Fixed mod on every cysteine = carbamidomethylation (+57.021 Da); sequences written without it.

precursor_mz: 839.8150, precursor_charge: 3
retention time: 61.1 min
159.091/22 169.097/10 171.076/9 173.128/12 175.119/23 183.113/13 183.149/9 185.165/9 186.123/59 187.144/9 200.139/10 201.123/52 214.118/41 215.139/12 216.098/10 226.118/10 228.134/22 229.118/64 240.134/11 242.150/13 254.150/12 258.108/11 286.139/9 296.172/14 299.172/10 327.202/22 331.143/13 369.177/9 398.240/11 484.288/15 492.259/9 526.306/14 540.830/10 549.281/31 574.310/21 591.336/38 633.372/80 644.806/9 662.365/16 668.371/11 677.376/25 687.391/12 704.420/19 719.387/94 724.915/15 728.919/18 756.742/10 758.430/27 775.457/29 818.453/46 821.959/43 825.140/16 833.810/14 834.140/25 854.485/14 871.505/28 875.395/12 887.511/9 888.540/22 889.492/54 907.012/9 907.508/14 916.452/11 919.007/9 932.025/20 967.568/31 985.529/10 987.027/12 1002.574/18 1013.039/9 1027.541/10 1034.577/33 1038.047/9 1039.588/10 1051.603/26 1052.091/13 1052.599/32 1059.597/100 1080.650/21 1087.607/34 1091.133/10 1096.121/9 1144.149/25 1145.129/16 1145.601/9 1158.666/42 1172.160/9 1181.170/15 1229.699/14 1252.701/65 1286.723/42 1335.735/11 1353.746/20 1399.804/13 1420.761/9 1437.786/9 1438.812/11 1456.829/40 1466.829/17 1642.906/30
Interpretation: NVIATRAQLIGDTIYLALPRYR (prob. 99%)
Mods: none | Formula: C114H189N33O31 | Precursor error: +0.2 ppm | Intensity explained: 47% | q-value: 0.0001 | Precursor neutral mass: 2516.423 Da | Order taken from the database: N1-V2, T5-R6, A7-Q8, G11-D12, P19-Y21
Fragment assignments: 633.372 y10^2, 1252.701 b12, 186.123 a2, 214.118 b2, 591.336 y4, 1087.607 y19-NH3^2, 1034.577 y8-NH3, 1052.599 y8 M+1, 967.568 b9, 775.457 y6, 758.430 y6-NH3, 1051.603 y8, 1144.149 y20-NH3^2, 677.376 b13^2, 834.140 parent-NH3^3, 175.119 y1, 327.202 b3, 888.540 y7, 1080.650 b10, 574.310 y4-NH3, 932.025 y16^2, 1353.746 b13, 704.420 y5, 1466.829 b14, 484.288 b9^2, 724.915 b14-H2O^2, 907.508 b17^2, 833.810 parent-H2O^3, 854.485 b8, 296.172 y4^2, 526.306 y8^2, 1052.091 y18-NH3^2, 242.150 int. QL, 215.139 int. TI, 687.391 y5-NH3, 398.240 b4, 1335.735 b13-H2O, 668.371 b13-H2O^2, 540.830 b10^2, 1172.160 b21^2, 286.139 int. IGD, 1437.786 y12, 887.511 y15-H2O^2, 1096.121 y19^2, 1420.761 y12-NH3, 187.144 int. TI-CO

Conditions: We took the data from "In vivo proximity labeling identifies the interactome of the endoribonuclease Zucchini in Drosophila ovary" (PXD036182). Material from Drosophila melanogaster was analysed. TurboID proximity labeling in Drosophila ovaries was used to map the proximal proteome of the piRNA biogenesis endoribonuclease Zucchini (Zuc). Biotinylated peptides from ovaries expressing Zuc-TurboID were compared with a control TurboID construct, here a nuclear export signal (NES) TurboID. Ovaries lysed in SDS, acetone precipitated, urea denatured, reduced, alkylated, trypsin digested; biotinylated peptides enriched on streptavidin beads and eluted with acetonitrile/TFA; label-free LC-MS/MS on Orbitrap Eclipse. The sample: material: ovary; genotype: transgenic Zucchini-TurboID; treatment: bait: Zucchini-TurboID; extract: streptavidin-enriched biotinylated peptides. Proteins were cut into peptides with trypsin. Fragmentation was carried out by HCD, with Orbitrap Eclipse as the instrument.